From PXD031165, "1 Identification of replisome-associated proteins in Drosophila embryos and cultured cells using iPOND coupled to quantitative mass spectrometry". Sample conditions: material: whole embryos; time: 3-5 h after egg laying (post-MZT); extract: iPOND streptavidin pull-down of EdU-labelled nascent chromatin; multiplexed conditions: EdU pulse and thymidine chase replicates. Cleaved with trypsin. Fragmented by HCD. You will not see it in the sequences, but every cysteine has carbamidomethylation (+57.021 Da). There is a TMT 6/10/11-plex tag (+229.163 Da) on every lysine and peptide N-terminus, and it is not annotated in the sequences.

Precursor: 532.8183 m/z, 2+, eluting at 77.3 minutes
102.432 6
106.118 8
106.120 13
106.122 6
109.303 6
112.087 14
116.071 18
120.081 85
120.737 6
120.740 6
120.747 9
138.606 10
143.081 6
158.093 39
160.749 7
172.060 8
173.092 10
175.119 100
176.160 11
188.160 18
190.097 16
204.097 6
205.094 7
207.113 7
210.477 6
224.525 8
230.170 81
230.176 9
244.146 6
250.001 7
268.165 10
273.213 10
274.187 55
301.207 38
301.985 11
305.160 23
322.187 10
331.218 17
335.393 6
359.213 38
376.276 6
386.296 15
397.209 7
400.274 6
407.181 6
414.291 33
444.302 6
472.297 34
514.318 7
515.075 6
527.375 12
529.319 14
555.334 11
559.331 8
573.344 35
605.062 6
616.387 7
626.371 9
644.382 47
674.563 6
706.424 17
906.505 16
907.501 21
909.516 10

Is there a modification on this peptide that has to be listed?
Negative.

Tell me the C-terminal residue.
Arginine, symbol R.

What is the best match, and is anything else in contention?
ELTAVFR
ID confidence: 98%

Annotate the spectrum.
immonium R-NH3 112.087, immonium F 120.081, y1-NH3 158.093, int TA 173.092, y1 175.119, cleaved tag 230.170, y2-NH3 305.160, y2 322.187, a1 331.218, b1 359.213, a2 444.302, b2 472.297, b3-H2O 555.334, b3 573.344, a4 616.387, b4-H2O 626.371, b4 644.382, y6 706.424

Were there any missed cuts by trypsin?
Zero.

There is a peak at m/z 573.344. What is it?
m/z 573.344 corresponds to b3, i.e. the first 3 residues (ELT), charge 1+.

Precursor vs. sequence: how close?
The theoretical value, m/z 532.8187, yields a relative error of -0.8 ppm.

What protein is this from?
Armadillo repeat-containing protein 6 homolog (CG5721, Q7K486), residues 214 to 220.